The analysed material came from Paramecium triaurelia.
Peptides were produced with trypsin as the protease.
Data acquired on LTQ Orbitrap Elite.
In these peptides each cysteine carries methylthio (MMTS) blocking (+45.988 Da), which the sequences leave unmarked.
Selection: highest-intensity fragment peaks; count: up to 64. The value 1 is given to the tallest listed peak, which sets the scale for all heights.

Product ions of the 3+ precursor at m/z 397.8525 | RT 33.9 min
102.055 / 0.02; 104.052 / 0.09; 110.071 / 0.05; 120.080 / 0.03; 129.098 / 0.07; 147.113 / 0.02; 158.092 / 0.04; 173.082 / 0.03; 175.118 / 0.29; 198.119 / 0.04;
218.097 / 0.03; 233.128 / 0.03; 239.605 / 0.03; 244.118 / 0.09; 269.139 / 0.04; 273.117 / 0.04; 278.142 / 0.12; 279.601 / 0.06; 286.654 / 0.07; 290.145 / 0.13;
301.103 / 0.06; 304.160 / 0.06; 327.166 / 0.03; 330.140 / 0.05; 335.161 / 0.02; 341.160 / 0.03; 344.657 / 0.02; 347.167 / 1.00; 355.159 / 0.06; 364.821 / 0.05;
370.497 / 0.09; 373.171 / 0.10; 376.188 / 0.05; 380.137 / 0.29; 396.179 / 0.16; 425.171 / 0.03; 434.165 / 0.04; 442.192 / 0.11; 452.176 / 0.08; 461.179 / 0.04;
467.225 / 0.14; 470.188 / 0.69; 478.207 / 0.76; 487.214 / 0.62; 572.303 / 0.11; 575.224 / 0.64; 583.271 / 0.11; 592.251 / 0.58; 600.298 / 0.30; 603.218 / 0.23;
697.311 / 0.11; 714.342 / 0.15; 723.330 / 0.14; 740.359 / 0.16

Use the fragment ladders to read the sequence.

In neutral form, the 3+ precursor at m/z 397.8525 has a mass of 1190.536 Da.

Beginning at water plus a proton (19.018), read the y ions from the C-terminus:
y1 175.118: +156.100 = R
y2 290.145: +115.027 = D
y3 347.167: +57.022 = G
y4 478.207: +131.040 = M
y5 592.251: +114.044 = N
From: last y ion; to: whole peptide (MH+); difference: 599.29 = a stretch that the mass alone does not identify

b series, read from the N-terminus, starting from a proton (1.007):
b(n) 373.171: +372.164 = a gap consistent with W + W
b(n) 487.214: +114.043 = N
b(n) 600.298: +113.084 = L/I
b(n) 714.342: +114.044 = N

Putting the steps together: [372.164]NLNMGDR. This is not a full sequence. Any L could be I.

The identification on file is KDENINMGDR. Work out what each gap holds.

372.164 Da is KDE, whose residues add up to 372.164.
Total: 1190.535 Da calculated, 1190.536 Da from the precursor.

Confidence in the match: secure
Ions assigned: 347.167 is y3; 478.207 is y4; 470.188 is b4-NH3; 575.224 is y5-NH3; 487.214 is b4; 592.251 is y5; 600.298 is b5; 175.118 is y1; 714.342 is b6; 290.145 is y2; 697.311 is b6-NH3; 572.303 is a5; 583.271 is b5-NH3; 373.171 is b3; 104.052 is Imm-M; 355.159 is b3-H2O; 330.140 is y3-NH3; 461.179 is y4-NH3; 158.092 is y1-NH3; 273.117 is y2-NH3; 239.605 is y4++; 344.657 is y6-NH3++; 102.055 is Imm-E